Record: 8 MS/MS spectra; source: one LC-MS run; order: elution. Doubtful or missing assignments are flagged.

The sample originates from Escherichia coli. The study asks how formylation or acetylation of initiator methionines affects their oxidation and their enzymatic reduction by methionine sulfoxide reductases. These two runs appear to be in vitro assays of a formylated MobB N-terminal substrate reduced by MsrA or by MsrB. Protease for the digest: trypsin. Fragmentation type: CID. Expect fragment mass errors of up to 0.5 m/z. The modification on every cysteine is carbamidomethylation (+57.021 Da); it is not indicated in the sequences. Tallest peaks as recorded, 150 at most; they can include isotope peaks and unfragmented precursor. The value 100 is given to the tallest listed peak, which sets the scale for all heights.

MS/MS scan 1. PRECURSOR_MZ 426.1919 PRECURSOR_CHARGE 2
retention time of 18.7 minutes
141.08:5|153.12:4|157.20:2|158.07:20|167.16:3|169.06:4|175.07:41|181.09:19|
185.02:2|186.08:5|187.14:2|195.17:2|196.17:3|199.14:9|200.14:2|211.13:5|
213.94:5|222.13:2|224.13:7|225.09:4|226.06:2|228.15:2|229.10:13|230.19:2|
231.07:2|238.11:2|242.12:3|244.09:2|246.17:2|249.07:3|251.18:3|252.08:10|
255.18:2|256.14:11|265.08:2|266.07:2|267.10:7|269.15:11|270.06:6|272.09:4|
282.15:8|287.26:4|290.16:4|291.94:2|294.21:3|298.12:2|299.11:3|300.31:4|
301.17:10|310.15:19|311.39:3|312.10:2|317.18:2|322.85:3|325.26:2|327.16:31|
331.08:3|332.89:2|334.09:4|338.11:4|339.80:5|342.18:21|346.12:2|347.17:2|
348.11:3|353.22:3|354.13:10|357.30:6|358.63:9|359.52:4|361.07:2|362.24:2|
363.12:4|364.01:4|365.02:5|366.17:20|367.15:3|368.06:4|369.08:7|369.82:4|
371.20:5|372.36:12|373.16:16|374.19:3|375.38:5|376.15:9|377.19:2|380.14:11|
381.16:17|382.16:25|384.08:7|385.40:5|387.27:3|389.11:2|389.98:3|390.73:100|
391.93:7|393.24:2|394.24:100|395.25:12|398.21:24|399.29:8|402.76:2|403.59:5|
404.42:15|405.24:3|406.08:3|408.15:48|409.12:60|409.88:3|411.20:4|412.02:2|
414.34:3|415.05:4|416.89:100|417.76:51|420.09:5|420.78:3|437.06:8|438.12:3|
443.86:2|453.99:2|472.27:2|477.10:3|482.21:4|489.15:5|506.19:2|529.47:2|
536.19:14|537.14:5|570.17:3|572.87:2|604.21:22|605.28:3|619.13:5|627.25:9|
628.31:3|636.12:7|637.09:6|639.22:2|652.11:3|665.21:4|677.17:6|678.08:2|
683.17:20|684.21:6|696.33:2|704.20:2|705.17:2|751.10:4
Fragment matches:
ion	m/z
y1	175.07
y2	290.16
y3	437.06
y4	536.19
y5	683.17
y5++	342.18
y6++	390.73
b2	169.06
b6	677.17
y1-NH3	158.07
b3-H2O	298.12
a2	141.08
precursor-H2O++	416.89
y3 13C	438.12
y4 13C	537.14
b6 13C	678.08
y5 13C	684.21
ID: APM[Oxidation]VM[Oxidation]DR 0.98
Theoretical neutral mass: 850.3677 Da; Intensity explained: 27%; Bonds covered: 6 of 6

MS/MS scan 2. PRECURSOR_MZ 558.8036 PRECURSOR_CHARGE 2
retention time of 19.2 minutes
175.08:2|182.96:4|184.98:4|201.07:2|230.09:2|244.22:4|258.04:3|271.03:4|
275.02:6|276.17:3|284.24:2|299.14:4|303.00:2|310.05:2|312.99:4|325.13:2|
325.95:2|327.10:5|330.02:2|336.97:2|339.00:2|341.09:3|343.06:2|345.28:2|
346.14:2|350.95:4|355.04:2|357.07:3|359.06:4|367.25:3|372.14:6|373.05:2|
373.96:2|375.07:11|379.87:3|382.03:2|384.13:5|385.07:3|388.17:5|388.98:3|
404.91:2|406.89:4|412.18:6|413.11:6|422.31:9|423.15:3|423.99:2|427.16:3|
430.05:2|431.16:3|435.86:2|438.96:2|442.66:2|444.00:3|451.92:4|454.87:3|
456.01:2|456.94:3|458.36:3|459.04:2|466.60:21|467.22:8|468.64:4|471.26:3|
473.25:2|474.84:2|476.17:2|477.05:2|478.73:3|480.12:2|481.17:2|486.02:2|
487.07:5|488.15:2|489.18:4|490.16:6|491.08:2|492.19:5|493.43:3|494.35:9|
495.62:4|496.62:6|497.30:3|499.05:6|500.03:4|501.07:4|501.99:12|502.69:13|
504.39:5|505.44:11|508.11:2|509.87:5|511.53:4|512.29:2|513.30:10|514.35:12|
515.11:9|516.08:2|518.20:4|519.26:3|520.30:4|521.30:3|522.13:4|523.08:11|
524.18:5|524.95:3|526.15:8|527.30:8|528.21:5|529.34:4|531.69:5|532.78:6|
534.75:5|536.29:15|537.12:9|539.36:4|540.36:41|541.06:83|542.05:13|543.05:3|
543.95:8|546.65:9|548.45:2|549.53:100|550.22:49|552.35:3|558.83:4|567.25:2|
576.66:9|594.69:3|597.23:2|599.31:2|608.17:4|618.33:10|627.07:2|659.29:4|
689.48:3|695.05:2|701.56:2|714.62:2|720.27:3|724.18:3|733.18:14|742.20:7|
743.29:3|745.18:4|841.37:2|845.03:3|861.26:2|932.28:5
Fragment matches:
ion	m/z
y3	375.07
y4	490.16
y5	618.33
y6	733.18
y8++	466.60
y9++	501.99
b2	184.98
b4	384.13
b5	499.05
b7	742.20
b8	841.37
y7-H2O++	422.31
precursor-H2O++	549.53
y4 13C	491.08
b7 13C	743.29
ID: LAAQDKDVTR 0.99
Theoretical neutral mass: 1115.5935 Da; Intensity explained: 23%; Bonds covered: 7 of 9

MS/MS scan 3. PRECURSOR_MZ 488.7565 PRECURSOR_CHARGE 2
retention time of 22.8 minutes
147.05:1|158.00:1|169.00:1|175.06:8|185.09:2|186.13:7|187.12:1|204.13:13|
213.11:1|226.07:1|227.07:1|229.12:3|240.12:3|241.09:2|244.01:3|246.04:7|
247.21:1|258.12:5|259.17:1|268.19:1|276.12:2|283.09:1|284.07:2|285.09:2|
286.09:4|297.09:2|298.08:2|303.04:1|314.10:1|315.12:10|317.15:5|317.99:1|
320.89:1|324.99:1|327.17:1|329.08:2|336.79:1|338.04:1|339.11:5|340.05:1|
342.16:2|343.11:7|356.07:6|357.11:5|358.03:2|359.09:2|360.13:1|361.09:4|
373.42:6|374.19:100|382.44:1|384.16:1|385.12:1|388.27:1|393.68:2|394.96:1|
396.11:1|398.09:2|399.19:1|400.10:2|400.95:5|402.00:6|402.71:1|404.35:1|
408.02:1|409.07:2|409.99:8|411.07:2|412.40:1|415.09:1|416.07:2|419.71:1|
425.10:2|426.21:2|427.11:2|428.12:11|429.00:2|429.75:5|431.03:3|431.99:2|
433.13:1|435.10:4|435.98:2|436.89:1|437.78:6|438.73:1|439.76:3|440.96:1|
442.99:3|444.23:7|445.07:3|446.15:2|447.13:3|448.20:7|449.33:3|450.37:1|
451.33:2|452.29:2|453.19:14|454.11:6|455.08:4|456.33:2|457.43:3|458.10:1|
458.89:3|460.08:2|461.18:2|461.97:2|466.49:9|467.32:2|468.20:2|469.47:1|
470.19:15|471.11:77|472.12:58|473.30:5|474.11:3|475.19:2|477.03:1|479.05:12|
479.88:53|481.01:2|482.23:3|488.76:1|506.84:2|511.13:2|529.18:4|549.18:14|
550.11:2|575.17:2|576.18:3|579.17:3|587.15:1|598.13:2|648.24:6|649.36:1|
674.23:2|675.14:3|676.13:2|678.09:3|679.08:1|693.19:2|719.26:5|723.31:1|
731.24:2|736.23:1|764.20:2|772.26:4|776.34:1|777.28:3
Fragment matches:
ion	m/z
y1	175.06
y2	246.04
y3	361.09
y4	448.20
y5	549.18
y6	648.24
y7	719.26
b3	258.12
b5	428.12
b6	529.18
y3-H2O	343.11
b3-H2O	240.12
precursor-H2O++	479.88
b5 13C	429.00
y4 13C	449.33
y5 13C	550.11
y6 13C	649.36
ID: GTVAVTSDAR 0.99
Theoretical neutral mass: 975.4985 Da; Intensity explained: 19%; Bonds covered: 7 of 9

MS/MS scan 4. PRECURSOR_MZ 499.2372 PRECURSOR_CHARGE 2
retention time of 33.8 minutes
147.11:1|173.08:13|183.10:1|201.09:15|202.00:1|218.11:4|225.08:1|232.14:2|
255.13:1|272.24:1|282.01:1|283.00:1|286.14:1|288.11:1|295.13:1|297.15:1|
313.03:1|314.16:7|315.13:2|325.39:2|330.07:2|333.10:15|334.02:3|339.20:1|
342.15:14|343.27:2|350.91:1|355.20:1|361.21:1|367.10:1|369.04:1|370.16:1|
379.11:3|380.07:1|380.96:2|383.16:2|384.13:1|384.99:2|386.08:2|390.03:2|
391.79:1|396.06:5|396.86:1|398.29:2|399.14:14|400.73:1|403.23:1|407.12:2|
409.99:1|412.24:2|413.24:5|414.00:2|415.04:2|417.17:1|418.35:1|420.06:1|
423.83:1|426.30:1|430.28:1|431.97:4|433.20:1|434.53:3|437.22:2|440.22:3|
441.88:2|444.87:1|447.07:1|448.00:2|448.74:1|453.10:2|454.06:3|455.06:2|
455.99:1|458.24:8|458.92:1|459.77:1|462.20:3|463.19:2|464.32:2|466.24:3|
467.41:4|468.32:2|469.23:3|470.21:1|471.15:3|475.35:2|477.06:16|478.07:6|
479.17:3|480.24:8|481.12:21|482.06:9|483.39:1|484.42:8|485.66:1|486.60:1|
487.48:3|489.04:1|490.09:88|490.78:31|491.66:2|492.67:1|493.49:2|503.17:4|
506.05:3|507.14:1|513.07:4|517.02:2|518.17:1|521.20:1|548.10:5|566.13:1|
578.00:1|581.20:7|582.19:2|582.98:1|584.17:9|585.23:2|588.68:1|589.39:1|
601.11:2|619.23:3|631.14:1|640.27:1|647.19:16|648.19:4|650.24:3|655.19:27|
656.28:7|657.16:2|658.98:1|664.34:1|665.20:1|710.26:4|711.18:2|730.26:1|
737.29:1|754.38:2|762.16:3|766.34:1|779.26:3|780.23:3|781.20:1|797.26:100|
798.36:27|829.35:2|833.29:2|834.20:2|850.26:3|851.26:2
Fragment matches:
ion	m/z
y2	218.11
y3	333.10
y5	503.17
y6	650.24
y7	797.26
y7++	399.14
b2	201.09
y7-H2O	779.26
y8-H2O	850.26
b4-H2O	477.06
b5-H2O	548.10
b6-H2O	647.19
b7-H2O	762.16
b8-H2O	833.29
a2	173.08
precursor-H2O++	490.09
b4-H2O 13C	478.07
b6-H2O 13C	648.19
y7 13C	798.36
b8-H2O 13C	834.20
ID: EAFM[Oxidation]AVDAK 0.99
Theoretical neutral mass: 996.4586 Da; Intensity explained: 49%; Bonds covered: 5 of 8

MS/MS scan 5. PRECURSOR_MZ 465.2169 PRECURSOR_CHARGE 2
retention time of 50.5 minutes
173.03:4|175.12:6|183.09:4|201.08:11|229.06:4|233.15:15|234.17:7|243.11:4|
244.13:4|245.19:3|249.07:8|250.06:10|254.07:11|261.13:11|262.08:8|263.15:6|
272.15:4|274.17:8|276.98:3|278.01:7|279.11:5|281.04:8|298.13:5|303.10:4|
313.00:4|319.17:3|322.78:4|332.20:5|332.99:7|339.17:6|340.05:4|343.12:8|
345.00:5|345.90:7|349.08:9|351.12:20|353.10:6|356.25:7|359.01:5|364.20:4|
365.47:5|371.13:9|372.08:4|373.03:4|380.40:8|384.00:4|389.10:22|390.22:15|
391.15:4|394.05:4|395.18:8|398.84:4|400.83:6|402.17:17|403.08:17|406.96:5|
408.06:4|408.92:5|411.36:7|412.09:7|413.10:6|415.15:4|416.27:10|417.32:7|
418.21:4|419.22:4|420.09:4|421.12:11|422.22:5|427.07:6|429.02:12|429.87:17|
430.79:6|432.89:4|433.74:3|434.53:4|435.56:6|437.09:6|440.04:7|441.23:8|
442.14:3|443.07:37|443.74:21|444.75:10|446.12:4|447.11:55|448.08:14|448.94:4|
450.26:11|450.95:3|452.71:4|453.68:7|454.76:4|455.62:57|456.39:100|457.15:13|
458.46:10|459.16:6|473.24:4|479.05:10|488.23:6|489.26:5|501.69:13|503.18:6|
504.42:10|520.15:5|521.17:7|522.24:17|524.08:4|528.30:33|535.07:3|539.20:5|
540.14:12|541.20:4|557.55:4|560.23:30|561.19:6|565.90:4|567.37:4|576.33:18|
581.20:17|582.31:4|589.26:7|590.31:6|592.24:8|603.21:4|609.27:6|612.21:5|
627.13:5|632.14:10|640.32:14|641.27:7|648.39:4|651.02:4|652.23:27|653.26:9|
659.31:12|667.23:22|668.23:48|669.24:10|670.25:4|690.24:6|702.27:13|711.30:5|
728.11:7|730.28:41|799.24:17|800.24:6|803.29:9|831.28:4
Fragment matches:
ion	m/z
y1	175.12
y3	395.18
y4	581.20
y5	652.23
b3	349.08
b5	592.24
b2-NH3	261.13
b3-NH3	332.20
a2	250.06
precursor-H2O++	456.39
y4 13C	582.31
y5 13C	653.26
ID: NYAWGYR 0.90
Theoretical neutral mass: 928.4192 Da; Intensity explained: 15%; Bonds covered: 5 of 6

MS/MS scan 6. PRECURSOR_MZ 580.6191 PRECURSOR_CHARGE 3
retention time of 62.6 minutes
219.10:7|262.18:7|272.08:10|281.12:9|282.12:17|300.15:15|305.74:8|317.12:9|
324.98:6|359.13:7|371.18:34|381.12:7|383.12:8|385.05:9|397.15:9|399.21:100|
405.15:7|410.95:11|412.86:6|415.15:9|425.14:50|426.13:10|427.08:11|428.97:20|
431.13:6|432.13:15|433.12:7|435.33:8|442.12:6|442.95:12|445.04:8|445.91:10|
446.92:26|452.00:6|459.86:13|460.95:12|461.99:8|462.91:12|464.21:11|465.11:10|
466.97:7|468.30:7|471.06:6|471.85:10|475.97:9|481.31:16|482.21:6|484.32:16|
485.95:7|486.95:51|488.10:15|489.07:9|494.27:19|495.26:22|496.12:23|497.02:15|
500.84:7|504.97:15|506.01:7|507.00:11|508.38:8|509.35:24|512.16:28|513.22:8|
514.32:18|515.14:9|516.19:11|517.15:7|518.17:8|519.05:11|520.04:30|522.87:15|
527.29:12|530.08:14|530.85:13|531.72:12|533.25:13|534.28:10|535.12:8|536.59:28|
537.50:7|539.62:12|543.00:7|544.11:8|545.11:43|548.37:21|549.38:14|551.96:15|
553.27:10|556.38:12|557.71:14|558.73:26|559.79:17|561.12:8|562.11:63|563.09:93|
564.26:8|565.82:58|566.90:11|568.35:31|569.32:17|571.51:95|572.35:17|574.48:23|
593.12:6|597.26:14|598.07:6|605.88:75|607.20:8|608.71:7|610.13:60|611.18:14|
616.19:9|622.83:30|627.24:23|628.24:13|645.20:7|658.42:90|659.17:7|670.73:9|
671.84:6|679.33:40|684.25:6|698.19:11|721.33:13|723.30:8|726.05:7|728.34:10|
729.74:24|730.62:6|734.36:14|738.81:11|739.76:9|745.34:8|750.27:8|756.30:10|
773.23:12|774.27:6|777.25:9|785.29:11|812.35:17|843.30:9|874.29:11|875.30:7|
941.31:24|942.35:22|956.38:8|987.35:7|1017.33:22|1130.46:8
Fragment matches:
ion	m/z
y2	262.18
y3	425.14
y4	496.12
y5	610.13
y6	723.30
y8++	484.32
y9++	548.37
y10++	605.88
y11++	679.33
y12++	729.74
y12+++	486.95
y13+++	520.04
b3	282.12
b4	383.12
b5	530.08
b6	645.20
b7	773.23
b9	1017.33
b9++	509.35
b10	1130.46
b10++	565.82
b11++	622.83
b12++	658.42
y5-NH3	593.12
b5-H2O	512.16
y3 13C	426.13
b5-H2O 13C	513.22
y5 13C	611.18
b7 13C	774.27
ID: [Gln->pyro-Glu]-QAVTM[Oxidation]DKPFLNAYSR 0.99
Theoretical neutral mass: 1738.8349 Da; Intensity explained: 31%; Bonds covered: 11 of 14

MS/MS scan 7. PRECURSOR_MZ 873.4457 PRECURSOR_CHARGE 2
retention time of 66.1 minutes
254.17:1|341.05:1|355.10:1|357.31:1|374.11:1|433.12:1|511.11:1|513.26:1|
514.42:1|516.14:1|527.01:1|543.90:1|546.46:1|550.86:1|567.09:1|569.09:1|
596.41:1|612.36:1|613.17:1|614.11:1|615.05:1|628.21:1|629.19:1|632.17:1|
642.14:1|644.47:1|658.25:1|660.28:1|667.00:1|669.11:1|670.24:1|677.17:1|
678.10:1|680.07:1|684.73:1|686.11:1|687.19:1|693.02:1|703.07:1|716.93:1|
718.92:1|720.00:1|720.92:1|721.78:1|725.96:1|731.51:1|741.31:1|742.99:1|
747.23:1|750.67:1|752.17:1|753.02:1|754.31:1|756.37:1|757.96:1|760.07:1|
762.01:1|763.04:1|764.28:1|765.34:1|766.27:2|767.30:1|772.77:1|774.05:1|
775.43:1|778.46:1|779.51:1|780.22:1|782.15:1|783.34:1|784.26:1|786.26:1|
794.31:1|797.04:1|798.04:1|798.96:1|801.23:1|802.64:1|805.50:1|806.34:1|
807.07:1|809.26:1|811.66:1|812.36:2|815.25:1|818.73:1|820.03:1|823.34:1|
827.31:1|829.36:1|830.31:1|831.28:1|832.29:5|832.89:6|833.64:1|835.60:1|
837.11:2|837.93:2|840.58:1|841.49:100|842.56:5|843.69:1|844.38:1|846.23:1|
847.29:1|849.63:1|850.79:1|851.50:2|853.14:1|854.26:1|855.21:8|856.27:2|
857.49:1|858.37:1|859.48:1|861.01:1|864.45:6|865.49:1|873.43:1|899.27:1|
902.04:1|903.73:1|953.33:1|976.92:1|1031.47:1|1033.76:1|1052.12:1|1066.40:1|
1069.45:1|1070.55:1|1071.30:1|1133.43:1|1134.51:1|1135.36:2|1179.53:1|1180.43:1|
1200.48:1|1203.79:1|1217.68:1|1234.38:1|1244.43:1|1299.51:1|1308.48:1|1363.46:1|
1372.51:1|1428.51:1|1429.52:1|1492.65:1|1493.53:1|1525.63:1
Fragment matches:
ion	m/z
b7-NH3	766.27
precursor-H2O++	864.45
b7-NH3 13C	767.30
ID: RPETEAVSM[Oxidation]LLEQAR 0.60

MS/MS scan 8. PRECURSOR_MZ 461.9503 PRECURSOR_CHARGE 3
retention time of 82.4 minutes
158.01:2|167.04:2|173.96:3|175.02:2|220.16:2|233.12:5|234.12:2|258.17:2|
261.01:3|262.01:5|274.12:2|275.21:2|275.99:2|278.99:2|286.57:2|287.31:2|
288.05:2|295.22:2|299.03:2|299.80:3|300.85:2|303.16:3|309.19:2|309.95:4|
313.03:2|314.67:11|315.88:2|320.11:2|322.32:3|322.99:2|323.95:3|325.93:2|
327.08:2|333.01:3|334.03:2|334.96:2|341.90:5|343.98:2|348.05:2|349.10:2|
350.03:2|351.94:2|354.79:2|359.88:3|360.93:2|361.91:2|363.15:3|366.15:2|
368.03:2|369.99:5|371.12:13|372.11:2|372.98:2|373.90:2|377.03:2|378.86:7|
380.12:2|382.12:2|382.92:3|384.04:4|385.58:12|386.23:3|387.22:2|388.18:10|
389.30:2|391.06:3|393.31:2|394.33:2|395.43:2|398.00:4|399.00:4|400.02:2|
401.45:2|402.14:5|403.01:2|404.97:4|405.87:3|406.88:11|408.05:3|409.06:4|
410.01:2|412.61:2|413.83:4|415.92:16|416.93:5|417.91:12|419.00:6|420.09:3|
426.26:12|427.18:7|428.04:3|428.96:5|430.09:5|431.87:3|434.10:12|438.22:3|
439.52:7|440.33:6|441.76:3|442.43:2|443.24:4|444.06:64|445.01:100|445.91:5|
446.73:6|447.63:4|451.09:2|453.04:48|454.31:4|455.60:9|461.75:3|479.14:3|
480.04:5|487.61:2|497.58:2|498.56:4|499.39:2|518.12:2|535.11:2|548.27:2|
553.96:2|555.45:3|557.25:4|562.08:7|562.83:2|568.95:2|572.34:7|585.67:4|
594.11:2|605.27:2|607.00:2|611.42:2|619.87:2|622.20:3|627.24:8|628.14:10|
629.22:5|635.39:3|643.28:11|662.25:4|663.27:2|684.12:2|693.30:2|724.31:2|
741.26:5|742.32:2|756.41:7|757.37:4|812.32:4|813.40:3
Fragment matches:
ion	m/z
y3	388.18
y5	572.34
y6	643.28
y7	756.41
b5	557.25
b6	628.14
b6++	314.67
b8++	406.88
b7++ or y3-NH3	371.12
y3 13C	389.30
b6 13C	629.22
y7 13C	757.37
ID: FIAQPALAIALQK 0.98
Theoretical neutral mass: 1382.8286 Da; Intensity explained: 13%; Bonds covered: 5 of 12